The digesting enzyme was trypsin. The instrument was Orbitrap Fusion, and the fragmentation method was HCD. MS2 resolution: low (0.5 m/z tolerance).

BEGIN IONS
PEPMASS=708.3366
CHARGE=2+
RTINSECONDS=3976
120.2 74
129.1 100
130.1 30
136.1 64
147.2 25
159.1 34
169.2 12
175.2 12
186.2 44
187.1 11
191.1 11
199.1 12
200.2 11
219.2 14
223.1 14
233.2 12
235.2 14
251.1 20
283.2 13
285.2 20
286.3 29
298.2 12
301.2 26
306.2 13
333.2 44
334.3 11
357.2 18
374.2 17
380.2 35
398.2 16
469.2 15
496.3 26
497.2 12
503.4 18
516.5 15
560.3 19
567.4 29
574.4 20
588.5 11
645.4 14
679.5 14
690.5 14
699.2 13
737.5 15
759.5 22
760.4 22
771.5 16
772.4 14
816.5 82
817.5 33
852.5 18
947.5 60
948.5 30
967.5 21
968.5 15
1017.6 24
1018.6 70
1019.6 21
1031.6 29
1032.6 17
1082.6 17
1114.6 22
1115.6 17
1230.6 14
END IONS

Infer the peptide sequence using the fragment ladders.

At charge 2+, a precursor m/z of 708.3366 gives a neutral mass of 1414.659 Da.

y series, read from the C-terminus, starting from water plus a proton (19.018):
y1 147.2: +128.2 = K/Q
y3 374.2: +227.0 = a gap that may be A + R, or K/Q + V, or L/I + N (this step gives no order)
y4 503.4: +129.2 = E
y5 574.4: +71.0 = A
y6 645.4: +71.0 = A
y7 759.5: +114.1 = N
y8 816.5: +57.0 = G
y9 947.5: +131.0 = M
y10 1018.6: +71.1 = A
Remainder from the last y ion to MH+: 397.1 = a gap that this step does not resolve

In the b series, reading runs from the N-terminus and begins at a proton (1.007):
b2 251.1: +250.1 = a gap that may be C + F, or C + M(+15.99), or H + L/I, or S + Y (this step gives no order)
b3 398.2: +147.1 = F
b4 469.2: +71.0 = A
b? 771.5: +302.3 = a gap that this step does not resolve

What the steps support is [250.1]FAMGNAAE[227.0](K/Q); they leave the rest open.

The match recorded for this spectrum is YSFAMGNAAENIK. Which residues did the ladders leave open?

- YS: calculated 250.095, observed 250.1
- NI: calculated 227.127, observed 227.0
Peptide mass: 1414.655 Da (calculated).

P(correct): 99%
Matched peaks: {"120.2": "imm. F", "129.1": "y1-18", "147.2": "y1", "223.1": "a2", "233.2": "b2-18", "251.1": "b2", "374.2": "y3", "380.2": "b3-18 or y7^2", "398.2": "b3", "469.2": "b4", "503.4": "y4", "574.4": "y5", "645.4": "y6", "759.5": "y7", "771.5": "b7", "816.5": "y8", "817.5": "y8 iso1", "947.5": "y9", "948.5": "y9 iso1", "1018.6": "y10", "1019.6": "y10 iso1"}